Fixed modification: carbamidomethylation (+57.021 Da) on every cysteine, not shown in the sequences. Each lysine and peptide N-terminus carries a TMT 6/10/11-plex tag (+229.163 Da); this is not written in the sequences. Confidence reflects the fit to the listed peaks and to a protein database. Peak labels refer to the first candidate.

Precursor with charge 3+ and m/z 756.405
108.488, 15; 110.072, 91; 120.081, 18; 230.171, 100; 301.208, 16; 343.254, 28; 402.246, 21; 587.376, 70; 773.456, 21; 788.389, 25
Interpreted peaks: {"imm. H": 110.07, "imm. F": 120.08, "tag ion": 230.17, "b1+": 343.25, "y3+": 402.25, "b3+": 587.38, "b4+": 773.46, "y7+": 788.39}
Proposed sequence: IPFWIHTGNAIPSSDQVR, probability 0.90
Modifications: only the fixed ones; Elemental formula: C101[13C]4H160N27[15N]O28; Calculated mass: 2266.2061 Da; Backbone bonds with an ion: 5 of 17; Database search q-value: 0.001; Taxon: Danio rerio; Residues whose order the peaks leave open: P2-F3, I5-I11, P12-D15, Q16-R18

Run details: Source organism: Danio rerio. Protease for the digest: trypsin. Mass spectrometer: Q Exactive.